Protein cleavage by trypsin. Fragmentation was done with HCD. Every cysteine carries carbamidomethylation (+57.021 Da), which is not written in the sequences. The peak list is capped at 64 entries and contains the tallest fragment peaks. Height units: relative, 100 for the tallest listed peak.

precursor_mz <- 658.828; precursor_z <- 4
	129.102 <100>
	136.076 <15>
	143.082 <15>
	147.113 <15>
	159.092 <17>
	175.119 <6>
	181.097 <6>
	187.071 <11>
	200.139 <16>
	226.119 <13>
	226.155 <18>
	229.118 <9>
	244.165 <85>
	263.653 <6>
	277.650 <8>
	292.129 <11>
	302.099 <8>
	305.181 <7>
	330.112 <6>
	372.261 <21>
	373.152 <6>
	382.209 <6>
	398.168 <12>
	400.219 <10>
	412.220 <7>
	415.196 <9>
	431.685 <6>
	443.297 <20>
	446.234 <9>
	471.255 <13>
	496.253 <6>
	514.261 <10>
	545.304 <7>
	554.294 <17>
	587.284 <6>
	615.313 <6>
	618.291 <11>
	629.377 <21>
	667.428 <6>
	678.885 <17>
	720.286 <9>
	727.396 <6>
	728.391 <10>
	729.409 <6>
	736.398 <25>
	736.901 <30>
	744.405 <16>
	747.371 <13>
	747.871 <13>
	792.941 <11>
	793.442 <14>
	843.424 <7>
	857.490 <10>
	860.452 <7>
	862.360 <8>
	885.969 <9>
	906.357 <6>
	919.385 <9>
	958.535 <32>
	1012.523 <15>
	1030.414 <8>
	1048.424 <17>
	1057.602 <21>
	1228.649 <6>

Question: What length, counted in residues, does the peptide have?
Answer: 24 residues.

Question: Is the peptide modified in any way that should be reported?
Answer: Yes, the peptide is modified: oxidation on M6.

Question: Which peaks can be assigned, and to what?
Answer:
147.113  y1 +K
244.165  y2 +P
372.261  y3 +K
443.297  y4 +A
629.377  y5 +W
744.405  y6 +D
857.490  y7 +L
958.535  y8 +T
1057.602  y9 +V
678.885  y12 2+ +GNK
736.398  y13 2+ +D
792.941  y14 2+ +I
885.969  y16 2+ +GE
143.082  b2 +AA
400.219  b4 +KE
471.255  b5 +A
618.291  b6 +M(ox)
862.360  b8 +ED
431.685  b8 2+
919.385  b9 +G
1048.424  b10 +E
129.102  y1-H2O
226.155  y2-H2O
727.396  y13-H2O 2+
382.209  b4-H2O
554.294  b6-CH4SO
1030.414  b10-H2O
187.071  internal-GE
200.139  internal-AK
229.118  internal-ID
302.099  internal-EDG
373.152  internal-DWA
415.196  internal-LDW
159.092  imm(W)
736.901  y13 2+ isotope
793.442  y14 2+ isotope

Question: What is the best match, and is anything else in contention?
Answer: AAKEAM(ox)EDGEIDGNKVTLDWAKPK (prob. 99%)

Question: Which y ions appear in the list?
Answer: y1, y2, y3, y4, y5, y6, y7, y8, y9, y12, y13, y14 and y16.

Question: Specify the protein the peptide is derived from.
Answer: Nucleolin (NCL, P19338), residues 625 to 648.

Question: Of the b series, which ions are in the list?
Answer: b2, b4, b5, b6, b8, b9 and b10.

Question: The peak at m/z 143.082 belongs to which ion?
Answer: m/z: 143.082 | Ion: b2 | Description: the first 2 residues (AA), charge 1+